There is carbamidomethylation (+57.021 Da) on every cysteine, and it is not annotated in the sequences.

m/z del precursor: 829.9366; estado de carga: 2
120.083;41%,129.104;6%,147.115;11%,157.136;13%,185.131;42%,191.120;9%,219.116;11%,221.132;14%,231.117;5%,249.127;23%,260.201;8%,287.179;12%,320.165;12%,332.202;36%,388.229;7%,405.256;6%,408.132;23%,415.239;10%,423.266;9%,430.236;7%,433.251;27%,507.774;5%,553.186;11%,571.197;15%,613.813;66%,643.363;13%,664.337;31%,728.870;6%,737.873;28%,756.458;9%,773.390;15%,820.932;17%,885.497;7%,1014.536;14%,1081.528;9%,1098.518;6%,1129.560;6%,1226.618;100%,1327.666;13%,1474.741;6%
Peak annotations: imm. F at 120.083 | y1-H2O at 129.104 | y1 at 147.115 | a2 at 157.136 | b2 at 185.131 | internal AF-CO at 191.120 | internal AF at 219.116 | internal FT-CO at 221.132 | internal FT-H2O at 231.117 | internal FT at 249.127 | internal AFT at 320.165 | b3 at 332.202 | a4 at 405.256 | b4-H2O at 415.239 | y4 at 430.236 | b4 at 433.251 | y9++ at 507.774 | y11++ at 613.813 | y6 at 643.363 | y12++ at 664.337 | y13-H2O++ at 728.870 | y13++ at 737.873 | y14++ at 773.390 | p-H2O++ at 820.932 | y8 at 885.497 | y9 at 1014.536 | y10 at 1129.560 | y11 at 1226.618 | y12 at 1327.666 | y13 at 1474.741
Peptide matches:
* IAFTPDEEIGRGPEK	firm
PTMs: none
Explained intensity: 85%
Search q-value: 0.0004
Protein match: Peptidase T (pepT, A0A1D2LGF3)
Residues: 168-182
Taxon: Brochothrix thermosphacta

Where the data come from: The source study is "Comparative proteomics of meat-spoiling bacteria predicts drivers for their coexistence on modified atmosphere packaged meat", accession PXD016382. Experimental condition: material: bacterial cells; medium: meat simulation medium; time: exponential growth phase. Peptides were generated by digestion with trypsin. Fragmentation: HCD; instrument: Q Exactive HF-X.